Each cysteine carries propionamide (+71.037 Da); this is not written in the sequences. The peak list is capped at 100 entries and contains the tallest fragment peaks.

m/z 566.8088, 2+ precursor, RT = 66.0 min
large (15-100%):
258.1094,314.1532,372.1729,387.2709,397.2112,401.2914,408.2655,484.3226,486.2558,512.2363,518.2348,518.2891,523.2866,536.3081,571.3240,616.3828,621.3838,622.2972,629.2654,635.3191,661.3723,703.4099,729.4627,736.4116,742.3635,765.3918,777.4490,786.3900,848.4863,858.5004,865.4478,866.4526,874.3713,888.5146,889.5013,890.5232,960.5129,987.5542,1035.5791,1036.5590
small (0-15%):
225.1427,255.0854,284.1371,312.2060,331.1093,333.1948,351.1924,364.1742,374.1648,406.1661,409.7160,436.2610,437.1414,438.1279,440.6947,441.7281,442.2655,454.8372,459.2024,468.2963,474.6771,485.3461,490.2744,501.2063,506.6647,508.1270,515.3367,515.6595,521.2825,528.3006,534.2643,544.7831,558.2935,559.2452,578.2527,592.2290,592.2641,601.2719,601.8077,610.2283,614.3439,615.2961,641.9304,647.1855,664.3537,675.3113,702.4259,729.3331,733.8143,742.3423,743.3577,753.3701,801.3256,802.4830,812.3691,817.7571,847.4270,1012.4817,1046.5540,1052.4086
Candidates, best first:
1. PGIEDHPVLR, probability 99%
PTMs: none
Calculated mass: 1131.6037 Da
Backbone bonds with an ion: 6 of 9
Measured neutral mass: 1131.603 Da
Cleavage: one end was not made by the enzyme
Order not fixed by the main ion series: G2-I3, V8-R10
Annotation: 387.2709 [y3], 397.2112 [b4], 484.3226 [y4], 512.2363 [b5], 518.2891 [y9^2], 558.2935 [parent-17^2], 621.3838 [y5], 736.4116 [y6], 847.4270 [y7-18], 865.4478 [y7], 960.5129 [y8-18]

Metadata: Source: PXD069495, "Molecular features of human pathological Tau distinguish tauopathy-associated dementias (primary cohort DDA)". The material is from Homo sapiens. Sample details: material: cerebral cortex; clinical group: chronic traumatic encephalopathy; extract: sarkosyl-insoluble fraction. Digestion: trypsin. MS instrument: timsTOF Pro.